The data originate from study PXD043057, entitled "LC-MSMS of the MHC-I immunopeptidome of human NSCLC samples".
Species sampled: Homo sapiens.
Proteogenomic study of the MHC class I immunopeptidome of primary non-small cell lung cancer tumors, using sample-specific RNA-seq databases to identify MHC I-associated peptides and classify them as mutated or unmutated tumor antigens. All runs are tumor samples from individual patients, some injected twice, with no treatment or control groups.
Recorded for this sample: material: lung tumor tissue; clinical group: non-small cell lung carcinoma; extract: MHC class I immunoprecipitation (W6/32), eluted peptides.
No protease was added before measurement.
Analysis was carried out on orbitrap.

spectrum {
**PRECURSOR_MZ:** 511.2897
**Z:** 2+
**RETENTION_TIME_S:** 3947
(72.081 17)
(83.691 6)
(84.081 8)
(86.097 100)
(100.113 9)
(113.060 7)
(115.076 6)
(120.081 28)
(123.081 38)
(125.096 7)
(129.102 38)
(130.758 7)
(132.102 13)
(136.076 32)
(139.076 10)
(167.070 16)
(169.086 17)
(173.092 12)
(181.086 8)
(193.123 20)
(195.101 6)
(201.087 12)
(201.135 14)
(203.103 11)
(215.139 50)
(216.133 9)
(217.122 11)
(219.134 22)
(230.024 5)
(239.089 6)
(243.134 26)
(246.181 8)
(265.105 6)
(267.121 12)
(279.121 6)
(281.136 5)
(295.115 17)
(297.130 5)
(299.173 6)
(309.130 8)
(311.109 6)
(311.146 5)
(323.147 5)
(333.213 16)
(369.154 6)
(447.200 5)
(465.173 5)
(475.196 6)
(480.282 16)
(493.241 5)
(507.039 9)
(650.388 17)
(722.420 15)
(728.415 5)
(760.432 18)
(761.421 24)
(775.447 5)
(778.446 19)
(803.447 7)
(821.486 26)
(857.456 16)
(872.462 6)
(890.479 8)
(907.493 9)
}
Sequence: AEVARYLSI (90%)
Modified residues: none
Calculated monoisotopic mass: 1020.5604 Da
Precursor error: +4.4 ppm
Protein match: Hairy/enhancer-of-split related with YRPW motif protein 1 (HEY1, Q9Y5J3)
Residues: 132-140
Species: Homo sapiens
Observed mass: 1020.565 Da
Order not fixed by the main ion series: A1-E2, A4-L7
Ion assignments: 72.081 imm. V; 86.097 imm. L/I; 132.102 y1; 136.076 imm. Y; 173.092 a2; 201.087 b2; 219.134 y2; 722.420 y6; 775.447 a7; 803.447 b7; 821.486 y7; 872.462 b8-H2O; 890.479 b8